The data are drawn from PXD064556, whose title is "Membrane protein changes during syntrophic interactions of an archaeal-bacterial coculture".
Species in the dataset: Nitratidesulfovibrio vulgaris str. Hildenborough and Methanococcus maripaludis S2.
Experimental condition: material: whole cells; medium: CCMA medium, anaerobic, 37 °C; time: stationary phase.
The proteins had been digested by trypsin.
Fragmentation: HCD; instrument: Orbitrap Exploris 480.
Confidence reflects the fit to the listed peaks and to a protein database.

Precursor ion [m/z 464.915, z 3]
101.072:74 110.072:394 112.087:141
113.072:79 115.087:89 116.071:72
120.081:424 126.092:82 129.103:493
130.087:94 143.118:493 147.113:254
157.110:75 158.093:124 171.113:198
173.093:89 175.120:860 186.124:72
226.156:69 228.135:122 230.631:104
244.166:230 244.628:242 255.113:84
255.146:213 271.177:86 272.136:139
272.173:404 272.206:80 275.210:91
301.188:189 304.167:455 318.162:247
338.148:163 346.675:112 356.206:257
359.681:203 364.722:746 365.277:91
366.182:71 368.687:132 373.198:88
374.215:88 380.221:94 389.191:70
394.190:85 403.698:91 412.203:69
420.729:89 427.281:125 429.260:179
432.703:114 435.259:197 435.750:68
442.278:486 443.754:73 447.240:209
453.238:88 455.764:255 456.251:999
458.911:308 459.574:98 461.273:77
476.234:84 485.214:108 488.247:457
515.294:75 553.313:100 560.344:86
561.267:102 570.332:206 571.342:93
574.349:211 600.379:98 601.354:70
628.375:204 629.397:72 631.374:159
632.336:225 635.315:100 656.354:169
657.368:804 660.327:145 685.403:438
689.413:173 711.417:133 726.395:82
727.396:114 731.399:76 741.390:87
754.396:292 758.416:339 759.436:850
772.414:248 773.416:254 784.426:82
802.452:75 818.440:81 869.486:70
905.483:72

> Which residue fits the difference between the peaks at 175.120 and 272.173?
Gap: 97.053 | Match: proline (P) | Residue mass: 97.053

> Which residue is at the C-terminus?
That is arginine (R).

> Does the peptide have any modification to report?
Modifications to report: none.

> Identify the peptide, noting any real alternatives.
HRGHFTSQGIPR (near certain, 99%)

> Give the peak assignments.
101.07: immonium Q, 110.07: immonium H, 112.09: immonium R-NH3, 120.08: immonium F, 157.11: y1-H2O, 158.09: y1-NH3, 175.12: y1, 244.63: b4²⁺, 255.15: y2-NH3, 272.17: y2, 318.16: b5²⁺, 359.68: b6-H2O²⁺, 368.69: b6²⁺, 412.20: b7²⁺, 442.28: y4, 458.91: parent-H2O³⁺, 476.23: b8²⁺, 488.25: b4, 553.31: y5-NH3, 570.33: y5, 635.32: b5, 657.37: y6, 741.39: y7-NH3, 758.42: y7, 905.48: y8

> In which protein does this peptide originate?
Oxidoreductase, FAD/NAD-binding family (DVU_2360, Q729J0, Nitratidesulfovibrio vulgaris), residues 95 to 106.